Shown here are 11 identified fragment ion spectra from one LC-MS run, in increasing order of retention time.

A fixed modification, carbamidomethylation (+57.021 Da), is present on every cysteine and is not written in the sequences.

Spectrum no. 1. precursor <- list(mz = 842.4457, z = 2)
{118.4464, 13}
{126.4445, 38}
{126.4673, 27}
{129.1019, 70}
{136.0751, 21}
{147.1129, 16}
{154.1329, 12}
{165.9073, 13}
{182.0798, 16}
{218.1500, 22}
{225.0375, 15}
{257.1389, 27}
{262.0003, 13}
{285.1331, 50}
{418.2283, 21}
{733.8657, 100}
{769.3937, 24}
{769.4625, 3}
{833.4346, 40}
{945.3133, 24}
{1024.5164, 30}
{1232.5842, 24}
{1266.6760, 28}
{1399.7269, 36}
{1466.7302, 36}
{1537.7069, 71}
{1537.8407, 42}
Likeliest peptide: HFTQRKPELEAEAK (very likely, 90%)
Peak assignments: 147.1129 = y1, 218.1500 = y2, 418.2283 = y4, 1399.7269 = y12, 285.1331 = b2, 1024.5164 = b8, 1266.6760 = b10, 1466.7302 = b12, 733.8657 = b12++, 769.3937 = b13++, 129.1019 = y1-H2O, 257.1389 = a2, 833.4346 = prec-H2O++

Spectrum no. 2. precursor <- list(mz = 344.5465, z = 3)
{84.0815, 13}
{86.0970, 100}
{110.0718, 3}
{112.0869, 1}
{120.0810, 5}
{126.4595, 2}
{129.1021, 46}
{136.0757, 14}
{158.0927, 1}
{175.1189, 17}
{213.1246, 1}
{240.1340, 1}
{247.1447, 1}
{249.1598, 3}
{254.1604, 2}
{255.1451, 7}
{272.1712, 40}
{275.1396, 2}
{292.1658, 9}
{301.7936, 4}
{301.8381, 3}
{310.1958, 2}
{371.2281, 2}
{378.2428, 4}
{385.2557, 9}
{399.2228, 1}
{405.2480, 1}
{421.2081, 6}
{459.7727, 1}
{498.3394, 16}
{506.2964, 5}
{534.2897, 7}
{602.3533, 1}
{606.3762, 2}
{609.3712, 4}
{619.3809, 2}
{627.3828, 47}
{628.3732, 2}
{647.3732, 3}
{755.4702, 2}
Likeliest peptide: IYKEILPR (near certain, 99%)
Peak assignments: 175.1189 = y1, 272.1712 = y2, 385.2557 = y3, 498.3394 = y4, 627.3828 = y5, 755.4702 = y6, 378.2428 = y6++, 459.7727 = y7++, 405.2480 = b3, 534.2897 = b4, 647.3732 = b5, 158.0927 = y1-NH3, 254.1604 = y2-H2O, 255.1451 = y2-NH3, 609.3712 = y5-H2O, 249.1598 = a2, 506.2964 = a4, 619.3809 = a5, 292.1658 = int(YK), 371.2281 = int(KEI), 421.2081 = int(YKE), 84.0815 = immonium K-NH3, 86.0970 = immonium L/I, 112.0869 = immonium R-NH3, 136.0757 = immonium Y

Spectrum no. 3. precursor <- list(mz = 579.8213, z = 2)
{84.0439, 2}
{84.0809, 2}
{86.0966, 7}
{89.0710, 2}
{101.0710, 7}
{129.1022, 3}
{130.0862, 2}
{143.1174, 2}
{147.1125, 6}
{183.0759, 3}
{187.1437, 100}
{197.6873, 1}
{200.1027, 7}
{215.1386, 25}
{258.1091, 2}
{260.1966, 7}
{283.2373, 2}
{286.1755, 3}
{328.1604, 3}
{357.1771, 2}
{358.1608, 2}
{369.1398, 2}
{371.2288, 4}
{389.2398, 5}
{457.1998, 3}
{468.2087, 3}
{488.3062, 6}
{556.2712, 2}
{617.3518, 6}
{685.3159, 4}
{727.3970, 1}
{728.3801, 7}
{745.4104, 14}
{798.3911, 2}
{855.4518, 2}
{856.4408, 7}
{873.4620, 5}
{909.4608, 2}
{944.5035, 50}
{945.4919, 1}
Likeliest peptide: TIAQQEVEIK (near certain, 99%)
Peak assignments: 147.1125 = y1, 260.1966 = y2, 389.2398 = y3, 488.3062 = y4, 617.3518 = y5, 745.4104 = y6, 873.4620 = y7, 944.5035 = y8, 215.1386 = b2, 286.1755 = b3, 129.1022 = y1-H2O, 130.0862 = y1-NH3, 371.2288 = y3-H2O, 727.3970 = y6-H2O, 728.3801 = y6-NH3, 855.4518 = y7-H2O, 856.4408 = y7-NH3, 187.1437 = a2, 200.1027 = int(AQ), 258.1091 = int(QE), 328.1604 = int(AQQ), 357.1771 = int(QEV), 358.1608 = int(EVE), 457.1998 = int(AQQE), 84.0439 = immonium E-H2O, 84.0809 = immonium K-NH3, 86.0966 = immonium L/I, 101.0710 = immonium Q

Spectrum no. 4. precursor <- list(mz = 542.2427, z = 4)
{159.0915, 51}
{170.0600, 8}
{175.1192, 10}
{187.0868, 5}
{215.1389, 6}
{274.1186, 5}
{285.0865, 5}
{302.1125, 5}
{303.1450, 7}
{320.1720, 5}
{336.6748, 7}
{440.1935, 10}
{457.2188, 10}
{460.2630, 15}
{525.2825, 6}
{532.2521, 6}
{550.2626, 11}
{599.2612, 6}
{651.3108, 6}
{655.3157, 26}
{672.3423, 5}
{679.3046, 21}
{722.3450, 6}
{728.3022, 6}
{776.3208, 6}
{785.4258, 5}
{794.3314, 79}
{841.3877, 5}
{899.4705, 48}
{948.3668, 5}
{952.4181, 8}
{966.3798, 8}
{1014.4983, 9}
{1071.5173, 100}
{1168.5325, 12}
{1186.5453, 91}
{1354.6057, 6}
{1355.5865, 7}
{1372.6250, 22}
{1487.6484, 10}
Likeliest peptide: YRETEDWDGDNIPDRER (near certain, 99%)
Peak assignments: 175.1192 = y1, 460.2630 = y3, 672.3423 = y5, 336.6748 = y5++, 785.4258 = y6, 899.4705 = y7, 1014.4983 = y8, 1071.5173 = y9, 1186.5453 = y10, 1372.6250 = y11, 1487.6484 = y12, 320.1720 = b2, 550.2626 = b4, 679.3046 = b5, 794.3314 = b6, 655.3157 = y5-NH3, 1168.5325 = y10-H2O, 1354.6057 = y11-H2O, 1355.5865 = y11-NH3, 303.1450 = b2-NH3, 532.2521 = b4-H2O, 776.3208 = b6-H2O, 651.3108 = a5, 274.1186 = int(DW-CO), 302.1125 = int(DW), 159.0915 = immonium W

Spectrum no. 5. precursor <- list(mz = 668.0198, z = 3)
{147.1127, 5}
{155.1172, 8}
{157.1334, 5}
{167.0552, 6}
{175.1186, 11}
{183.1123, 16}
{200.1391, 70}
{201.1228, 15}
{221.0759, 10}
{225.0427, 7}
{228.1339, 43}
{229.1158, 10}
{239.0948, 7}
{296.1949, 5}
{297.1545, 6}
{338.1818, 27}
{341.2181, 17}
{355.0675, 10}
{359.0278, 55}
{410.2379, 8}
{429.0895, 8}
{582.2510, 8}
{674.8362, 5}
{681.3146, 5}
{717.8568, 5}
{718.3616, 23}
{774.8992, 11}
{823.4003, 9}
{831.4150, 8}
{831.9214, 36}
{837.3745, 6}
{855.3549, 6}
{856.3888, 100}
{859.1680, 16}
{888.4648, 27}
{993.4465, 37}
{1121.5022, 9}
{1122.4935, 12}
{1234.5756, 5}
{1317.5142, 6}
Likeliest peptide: NLINISLLQHPGSSSHER (very likely, 90%)
Peak assignments: 175.1186 = y1, 856.3888 = y8, 993.4465 = y9, 1121.5022 = y10, 717.8568 = y13++, 831.4150 = y15++, 228.1339 = b2, 341.2181 = b3, 200.1391 = a2, 183.1123 = int(IS-H2O), 201.1228 = int(IS)

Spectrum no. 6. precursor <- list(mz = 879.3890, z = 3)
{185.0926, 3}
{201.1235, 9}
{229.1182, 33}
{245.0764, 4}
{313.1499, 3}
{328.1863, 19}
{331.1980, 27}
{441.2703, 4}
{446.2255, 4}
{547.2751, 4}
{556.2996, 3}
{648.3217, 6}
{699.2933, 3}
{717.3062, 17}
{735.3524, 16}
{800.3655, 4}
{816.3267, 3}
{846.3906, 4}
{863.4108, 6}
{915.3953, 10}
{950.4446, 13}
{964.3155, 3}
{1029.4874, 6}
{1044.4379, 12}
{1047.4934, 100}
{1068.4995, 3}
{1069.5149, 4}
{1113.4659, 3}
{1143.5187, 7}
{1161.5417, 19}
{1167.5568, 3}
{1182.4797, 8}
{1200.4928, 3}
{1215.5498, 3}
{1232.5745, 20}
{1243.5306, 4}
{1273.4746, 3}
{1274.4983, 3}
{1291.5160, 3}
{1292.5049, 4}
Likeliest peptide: VEVLDDEDESCIANPSQSTTDPSK (near certain, 99%)
Peak assignments: 331.1980 = y3, 446.2255 = y4, 547.2751 = y5, 648.3217 = y6, 735.3524 = y7, 863.4108 = y8, 950.4446 = y9, 1047.4934 = y10, 1161.5417 = y11, 1232.5745 = y12, 229.1182 = b2, 328.1863 = b3, 441.2703 = b4, 556.2996 = b5, 800.3655 = b7, 915.3953 = b8, 1044.4379 = b9, 846.3906 = y8-NH3, 1029.4874 = y10-H2O, 1143.5187 = y11-H2O, 1215.5498 = y12-NH3, 1113.4659 = b10-H2O, 201.1235 = a2, 185.0926 = int(PS), 245.0764 = int(DE), 313.1499 = int(PSQ)

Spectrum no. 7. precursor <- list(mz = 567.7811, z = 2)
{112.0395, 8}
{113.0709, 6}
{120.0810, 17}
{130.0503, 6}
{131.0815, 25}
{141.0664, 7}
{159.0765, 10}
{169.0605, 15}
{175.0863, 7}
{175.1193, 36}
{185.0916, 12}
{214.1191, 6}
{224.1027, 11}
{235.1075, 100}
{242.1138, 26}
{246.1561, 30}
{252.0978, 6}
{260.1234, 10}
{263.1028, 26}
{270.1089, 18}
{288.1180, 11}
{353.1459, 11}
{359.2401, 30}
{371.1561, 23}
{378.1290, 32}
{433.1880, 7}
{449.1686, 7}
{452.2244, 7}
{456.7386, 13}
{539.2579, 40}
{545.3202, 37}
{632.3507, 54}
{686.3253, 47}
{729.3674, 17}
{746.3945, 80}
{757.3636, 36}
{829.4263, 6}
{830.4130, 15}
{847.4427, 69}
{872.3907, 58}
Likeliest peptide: (ac)-SGTTNSWLAR (near certain, 99%)
Peak assignments: 175.1193 = y1, 246.1561 = y2, 359.2401 = y3, 545.3202 = y4, 632.3507 = y5, 746.3945 = y6, 847.4427 = y7, 130.0503 = b1, 288.1180 = b3, 729.3674 = y6-NH3, 829.4263 = y7-H2O, 830.4130 = y7-NH3, 169.0605 = b2-H2O, 270.1089 = b3-H2O, 371.1561 = b4-H2O, 159.0765 = a2, 260.1234 = a3
Probably mixed in: DFDAFSYNR/2 at m/z 567.75, with 263.1028 = b2, 378.1290 = b3, 449.1686 = b4, 452.2244 = y3, 539.2579 = y4, 686.3253 = y5, 757.3636 = y6, 872.3907 = y7

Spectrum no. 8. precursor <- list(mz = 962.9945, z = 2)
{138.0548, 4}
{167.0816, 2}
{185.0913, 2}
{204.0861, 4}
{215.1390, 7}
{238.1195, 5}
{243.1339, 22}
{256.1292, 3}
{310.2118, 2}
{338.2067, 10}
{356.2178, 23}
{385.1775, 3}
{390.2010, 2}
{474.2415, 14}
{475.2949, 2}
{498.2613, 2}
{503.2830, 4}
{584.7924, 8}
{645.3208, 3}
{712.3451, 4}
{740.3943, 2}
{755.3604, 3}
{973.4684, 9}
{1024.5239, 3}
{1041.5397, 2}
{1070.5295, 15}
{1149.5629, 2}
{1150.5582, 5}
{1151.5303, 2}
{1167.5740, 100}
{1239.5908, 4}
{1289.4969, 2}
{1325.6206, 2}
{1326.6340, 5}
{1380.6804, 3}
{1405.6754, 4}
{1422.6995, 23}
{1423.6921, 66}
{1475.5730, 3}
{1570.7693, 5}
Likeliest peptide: EILFPSAPPPSVTDGGGQR (very likely, 90%)
Peak assignments: 474.2415 = y5, 973.4684 = y10, 1070.5295 = y11, 1167.5740 = y12, 1422.6995 = y15, 243.1339 = b2, 356.2178 = b3, 503.2830 = b4, 1149.5629 = y12-H2O, 1150.5582 = y12-NH3, 1405.6754 = y15-NH3, 338.2067 = b3-H2O, 740.3943 = b7-H2O, 215.1390 = a2, 167.0816 = int(PS-H2O), 185.0913 = int(PS), 238.1195 = int(PSA-H2O), 256.1292 = int(PSA)

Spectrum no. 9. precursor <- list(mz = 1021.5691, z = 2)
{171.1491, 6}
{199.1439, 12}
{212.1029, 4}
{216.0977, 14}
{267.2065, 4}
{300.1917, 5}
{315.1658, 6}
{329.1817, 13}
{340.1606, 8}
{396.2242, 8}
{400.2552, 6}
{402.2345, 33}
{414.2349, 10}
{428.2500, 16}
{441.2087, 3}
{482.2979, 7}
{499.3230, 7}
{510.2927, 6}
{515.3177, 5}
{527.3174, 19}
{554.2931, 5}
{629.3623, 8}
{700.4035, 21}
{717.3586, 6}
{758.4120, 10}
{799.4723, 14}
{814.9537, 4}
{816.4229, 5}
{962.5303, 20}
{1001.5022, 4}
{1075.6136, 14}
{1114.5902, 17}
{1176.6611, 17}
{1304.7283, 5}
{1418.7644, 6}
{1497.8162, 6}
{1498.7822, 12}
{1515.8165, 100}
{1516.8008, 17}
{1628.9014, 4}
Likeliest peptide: VVTNLPNQTLYVANLPSAK (near certain, 99%)
Peak assignments: 402.2345 = y4, 515.3177 = y5, 629.3623 = y6, 700.4035 = y7, 799.4723 = y8, 962.5303 = y9, 1075.6136 = y10, 1176.6611 = y11, 1304.7283 = y12, 1418.7644 = y13, 1515.8165 = y14, 758.4120 = y14++, 1628.9014 = y15, 814.9537 = y15++, 199.1439 = b2, 300.1917 = b3, 414.2349 = b4, 527.3174 = b5, 1497.8162 = y14-H2O, 1498.7822 = y14-NH3, 396.2242 = b4-H2O, 510.2927 = b5-NH3, 171.1491 = a2, 499.3230 = a5, 212.1029 = int(PN), 216.0977 = int(TN), 315.1658 = int(VTN), 329.1817 = int(TNL), 340.1606 = int(PNQ), 428.2500 = int(VTNL), 441.2087 = int(PNQT), 554.2931 = int(PNQTL), 717.3586 = int(PNQTLY)

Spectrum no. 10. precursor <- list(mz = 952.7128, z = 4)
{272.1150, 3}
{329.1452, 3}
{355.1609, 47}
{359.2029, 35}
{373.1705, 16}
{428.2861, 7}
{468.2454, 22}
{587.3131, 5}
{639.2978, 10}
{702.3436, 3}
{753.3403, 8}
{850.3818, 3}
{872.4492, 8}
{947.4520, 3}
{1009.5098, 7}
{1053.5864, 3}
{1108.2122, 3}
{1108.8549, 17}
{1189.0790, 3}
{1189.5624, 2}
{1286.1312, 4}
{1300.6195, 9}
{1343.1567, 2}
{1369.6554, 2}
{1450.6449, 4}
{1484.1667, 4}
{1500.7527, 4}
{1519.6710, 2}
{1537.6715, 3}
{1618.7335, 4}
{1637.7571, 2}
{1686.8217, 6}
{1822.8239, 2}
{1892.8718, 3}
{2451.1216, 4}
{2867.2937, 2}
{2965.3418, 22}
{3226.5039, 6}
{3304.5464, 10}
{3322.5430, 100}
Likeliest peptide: (ac)-TQTLPPSELDGGPPPPHGDSVWSIYQHGIDIDPSR (very likely, 90%)
Peak assignments: 359.2029 = y3, 587.3131 = y5, 702.3436 = y6, 872.4492 = y8, 1300.6195 = y11, 1500.7527 = y13, 1686.8217 = y14, 3322.5430 = y31, 1108.2122 = y31+++, 373.1705 = b3, 1009.5098 = b9, 3304.5464 = y31-H2O, 355.1609 = b3-H2O, 468.2454 = b4-H2O, 1189.0790 = b23-H2O++, 1189.5624 = b23-NH3++, 639.2978 = int(PPSELD)

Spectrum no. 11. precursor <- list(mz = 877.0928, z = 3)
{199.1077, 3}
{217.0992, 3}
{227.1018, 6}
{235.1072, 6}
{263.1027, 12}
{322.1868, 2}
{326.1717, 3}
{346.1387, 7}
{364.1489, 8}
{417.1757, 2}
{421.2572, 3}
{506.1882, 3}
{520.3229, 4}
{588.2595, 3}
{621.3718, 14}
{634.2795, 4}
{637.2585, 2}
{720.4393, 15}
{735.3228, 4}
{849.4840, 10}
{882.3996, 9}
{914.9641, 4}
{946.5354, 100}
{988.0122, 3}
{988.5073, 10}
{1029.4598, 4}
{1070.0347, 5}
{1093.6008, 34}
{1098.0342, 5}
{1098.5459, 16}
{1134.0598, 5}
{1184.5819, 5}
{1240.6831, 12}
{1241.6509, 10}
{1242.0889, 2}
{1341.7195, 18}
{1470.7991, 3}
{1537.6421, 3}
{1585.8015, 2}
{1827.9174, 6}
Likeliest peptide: FDTAGYFGGEDKTFFPEVTVVFR (near certain, 99%)
Peak assignments: 322.1868 = y2, 421.2572 = y3, 520.3229 = y4, 621.3718 = y5, 720.4393 = y6, 849.4840 = y7, 946.5354 = y8, 1093.6008 = y9, 1240.6831 = y10, 1341.7195 = y11, 1827.9174 = y16, 988.0122 = y17++, 1098.0342 = y19++, 263.1027 = b2, 364.1489 = b3, 346.1387 = b3-H2O, 417.1757 = b4-H2O, 637.2585 = b6-H2O, 235.1072 = a2, 199.1077 = int(PE-CO), 227.1018 = int(PE), 326.1717 = int(PEV)

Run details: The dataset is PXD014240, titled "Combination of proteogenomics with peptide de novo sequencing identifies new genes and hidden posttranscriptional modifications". Species sampled: Sordaria macrospora. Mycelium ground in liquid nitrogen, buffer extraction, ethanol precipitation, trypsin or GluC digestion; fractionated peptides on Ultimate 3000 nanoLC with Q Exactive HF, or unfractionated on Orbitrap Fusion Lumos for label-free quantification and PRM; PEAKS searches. Recorded for this sample: strain: R19027 (wild type); genotype: wild type; genome: PRJNA391581; material: mycelium; time: 7 days; medium: BMM liquid medium; method: trypsin digestion, pH 8. Proteins were digested with trypsin.